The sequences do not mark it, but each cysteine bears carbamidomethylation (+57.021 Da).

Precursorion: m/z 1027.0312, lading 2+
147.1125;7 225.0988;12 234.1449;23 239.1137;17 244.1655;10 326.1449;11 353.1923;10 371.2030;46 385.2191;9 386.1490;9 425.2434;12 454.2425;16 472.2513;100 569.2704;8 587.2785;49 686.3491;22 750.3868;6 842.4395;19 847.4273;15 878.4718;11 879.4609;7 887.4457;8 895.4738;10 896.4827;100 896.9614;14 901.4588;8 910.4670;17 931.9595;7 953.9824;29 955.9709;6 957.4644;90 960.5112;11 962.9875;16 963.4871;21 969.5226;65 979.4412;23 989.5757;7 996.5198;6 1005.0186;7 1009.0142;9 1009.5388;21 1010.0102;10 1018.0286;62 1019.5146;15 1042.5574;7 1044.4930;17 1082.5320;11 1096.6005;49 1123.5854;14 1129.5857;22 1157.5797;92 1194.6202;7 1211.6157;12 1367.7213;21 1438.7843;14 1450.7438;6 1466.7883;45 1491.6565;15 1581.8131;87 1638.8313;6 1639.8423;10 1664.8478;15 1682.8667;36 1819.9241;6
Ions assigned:
147.1125 y1 +K
234.1449 y2 +S
371.2030 y3 +H
472.2513 y4 +T
587.2785 y5 +D
686.3491 y6 +V
896.4827 y8 +PL
1096.6005 y10 +SL
1211.6157 y11 +D
969.5226 y17++
385.2191 b3 +N[Deamidated]LR
842.4395 b7
957.4644 b8 +D
1044.4930 b9 +S
1157.5797 b10 +L
1367.7213 b12 +PL
1466.7883 b13 +V
1581.8131 b14 +D
1682.8667 b15 +T
1819.9241 b16 +H
910.4670 b16++
953.9824 b17++ +S
353.1923 y3-H2O
454.2425 y4-H2O
569.2704 y5-H2O
878.4718 y8-H2O
879.4609 y8-NH3
960.5112 y17-H2O++
1664.8478 b15-H2O
901.4588 b16-H2O++
1129.5857 a10
1438.7843 a13
1018.0286 precursor-H2O++
225.0988 internal HS
239.1137 internal TH
326.1449 internal THS
ID: N[Deamidated]LRETNLDSLPLVDTHSK
Estimated probability: 99%
Mods: deamidation on N1
Error: -0.4 ppm
Matched intensity: 79%
Protein: Vimentin (VIM, P08670)
Residues: 422-439
Taxon: Homo sapiens

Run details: The biological material was derived from Homo sapiens. Conditions of this sample: material: high-grade serous ovarian tumour tissue; clinical group: high-grade serous ovarian cancer. Fragmentation by HCD.